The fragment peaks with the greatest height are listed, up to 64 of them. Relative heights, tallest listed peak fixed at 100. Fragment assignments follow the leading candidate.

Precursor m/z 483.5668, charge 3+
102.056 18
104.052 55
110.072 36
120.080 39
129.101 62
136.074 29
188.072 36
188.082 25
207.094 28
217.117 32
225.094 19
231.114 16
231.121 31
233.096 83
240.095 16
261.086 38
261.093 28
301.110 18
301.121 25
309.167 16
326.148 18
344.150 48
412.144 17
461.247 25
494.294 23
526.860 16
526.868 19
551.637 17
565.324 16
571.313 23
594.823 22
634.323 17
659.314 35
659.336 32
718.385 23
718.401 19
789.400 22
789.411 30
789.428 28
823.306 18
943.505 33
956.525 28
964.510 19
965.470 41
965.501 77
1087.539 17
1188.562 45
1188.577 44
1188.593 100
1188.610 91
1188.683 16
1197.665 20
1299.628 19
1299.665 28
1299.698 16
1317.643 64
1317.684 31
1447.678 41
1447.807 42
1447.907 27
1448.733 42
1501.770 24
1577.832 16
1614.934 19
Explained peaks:
| m/z | ion |
|---|---|
| 207.094 | y2 |
| 344.150 | y3 |
| 571.313 | y5 |
| 718.385 | y6 |
| 789.428 | y7 |
| 1188.593 | y12 |
| 1317.643 | y13 |
| 659.336 | y13^2 |
| 261.093 | b2 |
| 102.056 | y1-18 |
| 326.148 | y3-18 |
| 1299.628 | y13-18 |
| 1087.539 | b11-18 |
| 233.096 | a2 |
| 104.052 | immonium M |
| 110.072 | immonium H |
| 120.080 | immonium F |
Candidates, best first:
* MEGAGDVAFVKHST (firm, 99%)
Mods: none; Chemical formula: C62H97N17O21S; Precursor mass error: +1.4 ppm; Intensity explained: 33%; Bonds covered: 7 of 13; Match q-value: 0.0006; From protein: Serotransferrin (TF, Q29443); Protein positions: 219-232; Measured neutral mass: 1447.679 Da

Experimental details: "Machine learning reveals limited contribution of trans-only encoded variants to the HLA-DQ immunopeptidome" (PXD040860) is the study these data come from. Derived from Homo sapiens. These are peptides measured without any protease digest. For these measurements the instrument was TripleTOF 5600.